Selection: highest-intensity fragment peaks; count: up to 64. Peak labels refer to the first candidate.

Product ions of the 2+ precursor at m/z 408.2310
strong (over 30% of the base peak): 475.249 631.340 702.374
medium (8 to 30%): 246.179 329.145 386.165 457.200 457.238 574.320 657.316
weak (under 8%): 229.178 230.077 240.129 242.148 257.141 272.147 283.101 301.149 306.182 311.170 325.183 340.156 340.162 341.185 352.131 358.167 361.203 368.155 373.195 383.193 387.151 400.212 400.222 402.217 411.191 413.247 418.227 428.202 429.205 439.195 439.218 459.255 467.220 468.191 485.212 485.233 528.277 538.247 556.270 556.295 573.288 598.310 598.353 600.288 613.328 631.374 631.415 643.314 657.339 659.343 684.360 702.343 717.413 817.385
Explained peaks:
- y2 +VK, 246.179
- y3 +D, 361.203
- y4 +G, 418.227
- y5 +G, 475.249
- y6 +V, 574.320
- y7 +G, 631.340
- y8 +A, 702.374
- b3 +LAG, 242.148
- y4-18, 400.222
- y5-18, 457.238
- y7-18, 613.328
- y8-18, 684.360
- GGD internal, 230.077
- VGGD internal, 329.145
Call: LAGVGGDVK [99%]
Modified residues: none
Chemical formula: C35H62N10O12
Calculated mass: 814.4549 Da
Mass error: -9.1 ppm
Intensity explained: 68%
Cleavages seen: 7 of 8
Protein match: Outer membrane protein assembly factor BamA (bamA, A0A0H3C9L0)
Position in protein: 604-612
Taxon: Caulobacter vibrioides
Stretches of unproven order: V8-K9

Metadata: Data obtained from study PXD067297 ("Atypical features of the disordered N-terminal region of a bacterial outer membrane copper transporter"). Organism of origin: Caulobacter vibrioides NA1000. Experimental condition: strain: NA1000; medium: PYE. Digested with trypsin. These spectra were measured on timsTOF Pro.